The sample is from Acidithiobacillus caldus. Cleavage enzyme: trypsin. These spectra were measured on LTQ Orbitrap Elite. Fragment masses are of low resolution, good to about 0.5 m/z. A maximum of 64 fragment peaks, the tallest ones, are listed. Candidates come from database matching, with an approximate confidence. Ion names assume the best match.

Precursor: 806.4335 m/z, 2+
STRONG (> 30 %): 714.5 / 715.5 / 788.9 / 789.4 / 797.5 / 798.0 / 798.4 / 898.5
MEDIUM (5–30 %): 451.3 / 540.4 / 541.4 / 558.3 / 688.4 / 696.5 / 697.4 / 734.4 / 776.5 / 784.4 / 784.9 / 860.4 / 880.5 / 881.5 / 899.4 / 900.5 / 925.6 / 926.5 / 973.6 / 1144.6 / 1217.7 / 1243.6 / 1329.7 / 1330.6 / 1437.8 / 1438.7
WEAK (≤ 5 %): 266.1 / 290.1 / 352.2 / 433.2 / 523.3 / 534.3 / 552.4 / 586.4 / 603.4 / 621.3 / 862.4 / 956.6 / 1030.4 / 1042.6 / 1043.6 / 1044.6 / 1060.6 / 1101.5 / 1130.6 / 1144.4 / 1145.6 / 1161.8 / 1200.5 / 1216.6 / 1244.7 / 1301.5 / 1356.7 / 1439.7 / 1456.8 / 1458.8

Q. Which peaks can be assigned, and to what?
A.
mz,ion
586.4,y5
714.5,y6 +Q
973.6,y9 +GSD
1060.6,y10 +S
1161.8,y11 +T
352.2,b3 +HTL
451.3,b4 +V
552.4,b5 +T
898.5,b9
1437.8,b14
697.4,y6-NH3
956.6,y9-NH3
1042.6,y10-H2O
1043.6,y10-NH3
1144.6,y11-NH3
1243.6,y12-NH3
1356.7,y13-NH3
1456.8,y14-H2O
433.2,b4-H2O
534.3,b5-H2O
621.3,b6-H2O
880.5,b9-H2O
696.5,b7 or y6-H2O
797.5,precursor-H2O^2
715.5,y6+i
881.5,b9-H2O+i
899.4,b9+i
1044.6,y10-NH3+i
1145.6,y11-NH3+i
1244.7,y12-NH3+i
1438.7,b14+i

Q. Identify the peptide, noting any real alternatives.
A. HTLVTSGSDQAALRR [near certain, 99%]

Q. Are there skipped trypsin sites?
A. Yes: after R14 (1 in all).

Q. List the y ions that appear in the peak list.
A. y5, y6, y9, y10 and y11.

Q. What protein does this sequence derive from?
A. Large ribosomal subunit protein bL35 (rpmI, A0A1E7YX26), residues 46 to 60.

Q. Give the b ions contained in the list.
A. b3, b4, b5, b9 and b14.